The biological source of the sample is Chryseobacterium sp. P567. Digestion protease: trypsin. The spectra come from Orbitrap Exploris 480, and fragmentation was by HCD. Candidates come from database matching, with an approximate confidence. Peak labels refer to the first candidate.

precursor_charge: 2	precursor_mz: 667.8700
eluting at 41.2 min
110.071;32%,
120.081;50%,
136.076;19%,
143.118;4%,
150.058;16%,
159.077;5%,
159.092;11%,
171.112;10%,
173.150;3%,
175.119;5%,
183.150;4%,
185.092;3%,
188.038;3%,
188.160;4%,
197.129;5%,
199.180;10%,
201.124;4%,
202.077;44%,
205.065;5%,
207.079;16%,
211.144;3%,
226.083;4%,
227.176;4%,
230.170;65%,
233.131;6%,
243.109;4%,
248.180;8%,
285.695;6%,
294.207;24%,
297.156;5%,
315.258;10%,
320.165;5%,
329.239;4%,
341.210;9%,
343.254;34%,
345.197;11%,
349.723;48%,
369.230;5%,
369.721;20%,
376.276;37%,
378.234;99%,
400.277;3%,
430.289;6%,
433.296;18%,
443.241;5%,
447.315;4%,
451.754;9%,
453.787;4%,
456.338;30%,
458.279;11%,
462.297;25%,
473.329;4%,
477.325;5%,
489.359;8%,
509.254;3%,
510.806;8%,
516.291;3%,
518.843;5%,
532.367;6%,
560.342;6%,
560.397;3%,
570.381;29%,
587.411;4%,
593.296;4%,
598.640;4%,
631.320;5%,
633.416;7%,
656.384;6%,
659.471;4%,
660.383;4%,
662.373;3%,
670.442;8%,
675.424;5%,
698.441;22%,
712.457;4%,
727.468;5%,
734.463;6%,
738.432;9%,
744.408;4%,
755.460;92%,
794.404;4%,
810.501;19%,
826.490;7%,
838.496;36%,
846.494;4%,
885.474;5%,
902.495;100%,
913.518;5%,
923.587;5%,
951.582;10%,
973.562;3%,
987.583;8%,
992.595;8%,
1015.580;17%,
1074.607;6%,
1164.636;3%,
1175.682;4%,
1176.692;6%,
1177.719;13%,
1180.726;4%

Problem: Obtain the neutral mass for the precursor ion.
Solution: A neutral mass of 1333.725 Da follows from (m/z − 1.00728) × 2.

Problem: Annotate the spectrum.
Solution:
150.06  y1
207.08  y2
230.17  cleaved tag
315.26  a1
320.17  y3
343.25  b1
456.34  b2
570.38  b3
670.44  a4
698.44  b4
727.47  a5
738.43  b5-NH3
755.46  b5
838.50  b6-CH4SO
885.47  b6-NH3
902.50  b6
951.58  b7-CH4SO
987.58  a7
1015.58  b7

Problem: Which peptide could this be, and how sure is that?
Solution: [+229.1629]-LINQGM[+15.9949]ILGM (prob. 99%)